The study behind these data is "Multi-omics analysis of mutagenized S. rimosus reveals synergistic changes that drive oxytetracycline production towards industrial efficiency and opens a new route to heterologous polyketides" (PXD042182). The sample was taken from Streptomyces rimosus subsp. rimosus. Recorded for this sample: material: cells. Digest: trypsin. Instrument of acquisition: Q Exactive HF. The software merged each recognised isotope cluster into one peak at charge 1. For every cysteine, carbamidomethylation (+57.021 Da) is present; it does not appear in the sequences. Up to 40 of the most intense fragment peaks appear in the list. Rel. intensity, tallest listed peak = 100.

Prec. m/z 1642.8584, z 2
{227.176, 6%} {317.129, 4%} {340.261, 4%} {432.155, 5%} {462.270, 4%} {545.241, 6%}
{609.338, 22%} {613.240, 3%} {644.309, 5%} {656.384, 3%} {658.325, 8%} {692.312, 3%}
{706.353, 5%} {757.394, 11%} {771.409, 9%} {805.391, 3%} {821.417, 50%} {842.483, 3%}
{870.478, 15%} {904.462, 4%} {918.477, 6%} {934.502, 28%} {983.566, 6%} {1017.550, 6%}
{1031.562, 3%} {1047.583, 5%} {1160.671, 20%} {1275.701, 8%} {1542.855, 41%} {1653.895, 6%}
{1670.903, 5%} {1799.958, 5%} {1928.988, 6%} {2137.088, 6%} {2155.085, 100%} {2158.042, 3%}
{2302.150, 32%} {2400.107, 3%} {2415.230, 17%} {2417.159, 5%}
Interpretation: LLIVDCGVLFPEEEQPGIDLILPDFSSIR
ID confidence: 99%
PTMs: only the fixed ones
Chemical formula: C150H238N34O46S
Matched intensity: 85%
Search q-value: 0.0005
Protein: Ribonuclease J (rnj, A0ABY3YXA4)
Residues: 43-71
Precursor neutral mass: 3283.702 Da
Assigned peaks: 2155.085 y19+, 821.417 y7+, 1542.855 y14+, 2302.150 y20+, 934.502 y8+, 609.338 y5+, 1160.671 y10+, 2415.230 y21+, 870.478 b8+, 771.409 b7+, 1275.701 y11+, 1928.988 y17+, 227.176 b2+, 1653.895 y15-NH3+, 2137.088 y19-H2O+, 983.566 b9+, 1799.958 y16+, 1047.583 y9+, 706.353 y6-H2O+, 432.155 int. VDCG, 1670.903 y15+, 340.261 b3+, 317.129 int. CGV, 462.270 y4+, 842.483 a8+